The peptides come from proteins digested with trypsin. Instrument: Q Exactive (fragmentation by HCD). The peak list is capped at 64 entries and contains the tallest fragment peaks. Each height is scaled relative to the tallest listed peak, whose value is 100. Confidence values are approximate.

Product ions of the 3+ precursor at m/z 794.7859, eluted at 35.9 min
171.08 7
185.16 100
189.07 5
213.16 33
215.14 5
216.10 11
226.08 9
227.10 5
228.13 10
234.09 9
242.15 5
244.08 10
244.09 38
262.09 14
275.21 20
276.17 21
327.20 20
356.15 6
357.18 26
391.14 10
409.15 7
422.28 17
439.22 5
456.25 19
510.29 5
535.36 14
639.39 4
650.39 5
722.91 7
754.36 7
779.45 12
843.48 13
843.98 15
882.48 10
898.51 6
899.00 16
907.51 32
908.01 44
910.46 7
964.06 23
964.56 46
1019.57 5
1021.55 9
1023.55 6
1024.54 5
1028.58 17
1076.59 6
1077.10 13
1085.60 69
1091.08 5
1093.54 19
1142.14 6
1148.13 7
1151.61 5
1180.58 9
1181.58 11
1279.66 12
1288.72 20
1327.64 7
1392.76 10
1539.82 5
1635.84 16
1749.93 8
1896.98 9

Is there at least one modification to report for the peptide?
None to report.

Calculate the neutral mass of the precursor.
Evaluating 3 × (m/z − 1.00728) gives 2381.336 Da.

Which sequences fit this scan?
{"VINEIQQLRPGIIEEDIFKK": "99%"}

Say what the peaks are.
185.16,a2
213.16,b2
216.10,internal-NE-CO
226.08,internal-NE-H2O
228.13,internal-IN
242.15,internal-IQ
244.09,internal-NE
275.21,y2
276.17,internal-FK
327.20,b3
357.18,internal-INE
422.28,y3
439.22,b4-NH3
456.25,b4
510.29,internal-PGIIE
535.36,y4
650.39,y5
722.91,y12(2+)
779.45,y13(2+)
843.48,y14(2+)
843.98,y14(2+) isotope
898.51,y15-H2O(2+)
899.00,y15-NH3(2+)
907.51,y15(2+)
908.01,y15(2+) isotope
964.06,y16(2+)
964.56,y16(2+) isotope
1019.57,y17-H2O(2+)
1021.55,y8
1028.58,y17(2+)
1076.59,y18-H2O(2+)
1077.10,y18-H2O(2+) isotope
1085.60,y18(2+)
1142.14,y19(2+)
1288.72,y11

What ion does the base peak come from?
The peak at m/z 185.16 is a2: the first 2 residues (VI), charge 1+, minus CO.

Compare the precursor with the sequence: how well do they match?
Referenced to the computed m/z of 794.7846, the error is +1.7 ppm.

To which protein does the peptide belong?
Uncharacterized protein (Cthe_2957, A3DJM6, Acetivibrio thermocellus), residues 147 to 166.